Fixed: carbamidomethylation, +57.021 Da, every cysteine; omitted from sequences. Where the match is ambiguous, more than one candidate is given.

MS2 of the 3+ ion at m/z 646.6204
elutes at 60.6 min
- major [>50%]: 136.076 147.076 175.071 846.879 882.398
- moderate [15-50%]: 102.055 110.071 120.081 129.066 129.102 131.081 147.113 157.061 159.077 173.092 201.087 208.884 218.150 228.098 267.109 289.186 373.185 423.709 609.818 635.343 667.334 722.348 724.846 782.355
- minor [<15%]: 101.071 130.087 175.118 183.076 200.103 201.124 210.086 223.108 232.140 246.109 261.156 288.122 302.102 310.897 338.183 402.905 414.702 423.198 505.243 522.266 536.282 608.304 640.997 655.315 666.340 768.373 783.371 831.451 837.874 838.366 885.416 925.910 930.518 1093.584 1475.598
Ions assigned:
immonium Q: 101.071
immonium E: 102.055
immonium F: 120.081
y1-H2O: 129.102
y1-NH3: 130.087
int(SA-CO): 131.081
immonium Y: 136.076
a2: 147.076
y1: 147.113
b2-H2O: 157.061
int(SA): 159.077
int(AE-CO): 173.092
b2: 175.071
int(AE-H2O): 183.076
int(QA): 200.103
int(AE): 201.087
y2-NH3: 201.124
y2: 218.150
b3-H2O: 228.098
b3: 246.109
int(SAE): 288.122
y3: 289.186
y9++: 536.282
y10++: 609.818
y6: 667.334
y12++: 724.846
y13++: 782.355
y14-H2O++: 837.874
y14-NH3++: 838.366
y14++: 846.879
y15++: 882.398
y16++: 925.910
Rank 1: SSAEDDDFRFTSYQAAK (confident, 99%)
Modifications: none | Error: -2.3 ppm | Share of listed intensity explained: 72% | Cleavages seen: 11 of 16 | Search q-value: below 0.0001 | Precursor neutral mass: 1936.839 Da | Stretches of unproven order: R9-T11, S12-Q14

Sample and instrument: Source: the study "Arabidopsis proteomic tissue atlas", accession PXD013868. Origin (species): Arabidopsis thaliana. Sample details: strain: Columbia-0; genotype: wild type. Cleavage enzyme: trypsin. Instrument used: Q Exactive HF. Fragmentation used: HCD.